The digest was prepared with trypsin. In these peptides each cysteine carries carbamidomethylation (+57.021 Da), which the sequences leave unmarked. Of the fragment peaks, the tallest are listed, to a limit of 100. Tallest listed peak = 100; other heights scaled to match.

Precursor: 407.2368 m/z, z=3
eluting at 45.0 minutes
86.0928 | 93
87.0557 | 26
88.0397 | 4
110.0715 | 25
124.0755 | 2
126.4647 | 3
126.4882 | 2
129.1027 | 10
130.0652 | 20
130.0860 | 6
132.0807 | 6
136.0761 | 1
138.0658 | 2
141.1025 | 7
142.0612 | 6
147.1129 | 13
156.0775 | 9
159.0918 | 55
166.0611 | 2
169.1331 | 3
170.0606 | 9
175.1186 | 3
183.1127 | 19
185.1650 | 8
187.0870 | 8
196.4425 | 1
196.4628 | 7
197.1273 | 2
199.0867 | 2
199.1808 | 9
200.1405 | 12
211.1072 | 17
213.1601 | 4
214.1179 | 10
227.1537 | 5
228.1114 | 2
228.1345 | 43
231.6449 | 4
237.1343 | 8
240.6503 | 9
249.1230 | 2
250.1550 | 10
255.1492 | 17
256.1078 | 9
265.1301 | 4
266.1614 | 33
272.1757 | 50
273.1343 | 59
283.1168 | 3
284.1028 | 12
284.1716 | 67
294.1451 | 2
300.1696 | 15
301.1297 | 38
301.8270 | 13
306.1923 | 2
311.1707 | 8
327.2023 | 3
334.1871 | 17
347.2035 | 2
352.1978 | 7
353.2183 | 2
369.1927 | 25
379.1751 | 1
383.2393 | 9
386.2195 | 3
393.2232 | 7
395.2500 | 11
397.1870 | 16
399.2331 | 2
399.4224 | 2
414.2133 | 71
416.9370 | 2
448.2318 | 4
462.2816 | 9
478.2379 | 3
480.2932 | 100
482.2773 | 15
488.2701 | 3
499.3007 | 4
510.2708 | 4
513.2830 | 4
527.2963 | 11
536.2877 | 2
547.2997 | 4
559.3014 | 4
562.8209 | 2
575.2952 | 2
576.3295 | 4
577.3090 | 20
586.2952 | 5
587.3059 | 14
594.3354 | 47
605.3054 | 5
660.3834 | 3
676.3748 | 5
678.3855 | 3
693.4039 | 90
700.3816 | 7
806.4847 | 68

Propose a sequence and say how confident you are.
INWIVNPVHK (confidence 0.99)

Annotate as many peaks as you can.
ion	m/z
imm N	87.0557
imm H	110.0715
y1-H2O	129.1027
y1-NH3	130.0860
y1	147.1129
imm W	159.0918
int(PV-CO)	169.1331
int(IV-CO)	185.1650
int(PV)	197.1273
a2	200.1405
b2-NH3	211.1072
int(IV)	213.1601
int(VN)	214.1179
b2	228.1345
int(VH)	237.1343
y4²⁺	240.6503
y2-H2O	266.1614
int(WI-CO)	272.1757
int(NW-CO)	273.1343
y2	284.1716
int(WI)	300.1696
int(NW)	301.1297
int(VNP)	311.1707
int(IVN)	327.2023
int(PVH)	334.1871
y6²⁺	347.2035
y3	383.2393
a3	386.2195
b3-NH3	397.1870
b3	414.2133
int(NPVH)	448.2318
y4-H2O	462.2816
y4	480.2932
y8-NH3²⁺	488.2701
a4	499.3007
b4-NH3	510.2708
int(NWIV)	513.2830
b4	527.2963
y5-NH3	577.3090
y5	594.3354
y6-NH3	676.3748
y6	693.4039
y7	806.4847

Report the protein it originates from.
Ribosomal protein L15 (SMACR_02458, A0A8S8ZS62), residues 148 to 157.